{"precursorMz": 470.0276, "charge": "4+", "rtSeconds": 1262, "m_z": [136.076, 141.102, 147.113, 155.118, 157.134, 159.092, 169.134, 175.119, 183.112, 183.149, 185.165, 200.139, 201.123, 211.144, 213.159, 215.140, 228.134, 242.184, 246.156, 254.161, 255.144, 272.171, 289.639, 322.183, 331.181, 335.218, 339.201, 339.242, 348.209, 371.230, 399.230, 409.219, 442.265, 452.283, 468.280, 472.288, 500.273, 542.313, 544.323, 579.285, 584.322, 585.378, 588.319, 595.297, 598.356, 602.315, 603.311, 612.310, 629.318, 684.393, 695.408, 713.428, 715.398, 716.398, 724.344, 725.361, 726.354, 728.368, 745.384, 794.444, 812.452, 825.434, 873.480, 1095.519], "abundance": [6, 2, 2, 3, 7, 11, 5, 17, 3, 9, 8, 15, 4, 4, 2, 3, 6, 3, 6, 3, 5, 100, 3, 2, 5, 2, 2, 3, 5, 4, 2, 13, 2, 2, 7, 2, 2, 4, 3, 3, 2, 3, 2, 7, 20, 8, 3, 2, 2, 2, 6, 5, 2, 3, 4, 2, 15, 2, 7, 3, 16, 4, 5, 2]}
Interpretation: NIKLEPVPLKGTSLDPR (99%)
PTMs: none
Elemental formula: C84H145N23O25
Theoretical neutral mass: 1876.0782 Da
Precursor error: +1.6 ppm
Cleavages seen: 8 of 16
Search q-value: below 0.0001
Protein's organism: Homo sapiens
Precursor neutral mass: 1876.081 Da
Order not shown by the fragments: N1-I2, K3-E5, P8-L9, G11-D15
Peak labels: 272.171 [y2], 598.356 [b5], 175.119 [y1], 200.139 [a2], 183.149 [internal PL-28], 468.280 [internal KLEP], 745.384 [y7], 228.134 [b2], 695.408 [b6], 873.480 [y8], 348.209 [b6^2+], 255.144 [y2-17], 371.230 [internal KLE], 542.313 [y10^2+], 211.144 [internal PL], 201.123 [internal SL], 183.112 [internal SL-18], 242.184 [internal IK], 254.161 [y2-18], 339.201 [b3-17], 452.283 [b4-17]

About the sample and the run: The biological material was derived from Homo sapiens. Conditions of this sample: material: cell-derived xenograft tumor; extract: HA-agarose immunoprecipitate, tryptic digest. The enzyme used for digestion was trypsin. MS/MS on Q Exactive HF, fragmentation by HCD.